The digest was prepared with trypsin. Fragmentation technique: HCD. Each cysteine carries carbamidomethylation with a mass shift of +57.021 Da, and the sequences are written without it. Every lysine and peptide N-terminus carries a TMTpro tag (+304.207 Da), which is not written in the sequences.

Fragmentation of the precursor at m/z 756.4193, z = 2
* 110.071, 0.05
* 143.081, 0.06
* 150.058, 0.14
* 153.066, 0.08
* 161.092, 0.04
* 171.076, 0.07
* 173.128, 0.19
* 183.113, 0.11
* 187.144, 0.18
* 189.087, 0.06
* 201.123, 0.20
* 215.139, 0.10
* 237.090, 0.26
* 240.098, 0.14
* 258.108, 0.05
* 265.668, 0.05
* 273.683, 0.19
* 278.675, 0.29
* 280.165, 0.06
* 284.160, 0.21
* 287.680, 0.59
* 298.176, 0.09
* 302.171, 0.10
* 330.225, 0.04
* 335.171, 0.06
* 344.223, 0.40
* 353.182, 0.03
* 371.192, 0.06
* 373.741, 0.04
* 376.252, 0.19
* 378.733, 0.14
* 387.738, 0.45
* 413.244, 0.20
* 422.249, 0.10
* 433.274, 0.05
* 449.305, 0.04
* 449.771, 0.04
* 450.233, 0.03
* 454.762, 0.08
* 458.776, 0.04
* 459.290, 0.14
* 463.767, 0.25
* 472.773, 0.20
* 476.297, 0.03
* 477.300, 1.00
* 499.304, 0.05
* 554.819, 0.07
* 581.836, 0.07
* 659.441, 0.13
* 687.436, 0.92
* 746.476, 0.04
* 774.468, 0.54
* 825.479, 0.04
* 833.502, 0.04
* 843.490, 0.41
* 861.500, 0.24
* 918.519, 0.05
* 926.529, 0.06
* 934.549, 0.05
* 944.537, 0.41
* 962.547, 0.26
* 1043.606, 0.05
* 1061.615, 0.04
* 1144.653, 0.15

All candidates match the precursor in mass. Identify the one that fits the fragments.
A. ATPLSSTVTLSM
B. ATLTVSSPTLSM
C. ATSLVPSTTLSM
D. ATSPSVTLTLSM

A, which is ATPLSSTVTLSM. Matched b and y ions: 9 for A, 5 for B, 5 for C and 5 for D.

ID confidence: 99%
What each peak is:
* 150.06 = y1
* 161.09 = int ST-CO
* 171.08 = int ST-H2O
* 173.13 = int LS-CO
* 183.11 = int LS-H2O
* 187.14 = int TL-CO
* 189.09 = int ST
* 201.12 = int LS
* 215.14 = int TL
* 237.09 = y2
* 280.17 = int PLS-H2O
* 284.16 = int TVT-H2O
* 298.18 = int PLS
* 302.17 = int TVT
* 376.25 = b1
* 449.31 = a2
* 459.29 = b2-H2O
* 477.30 = b2
* 659.44 = a4
* 687.44 = b4
* 746.48 = a5
* 774.47 = b5
* 833.50 = a6
* 843.49 = b6-H2O
* 861.50 = b6
* 934.55 = a7
* 944.54 = b7-H2O
* 962.55 = b7
* 1043.61 = b8-H2O
* 1061.62 = b8
* 1144.65 = b9-H2O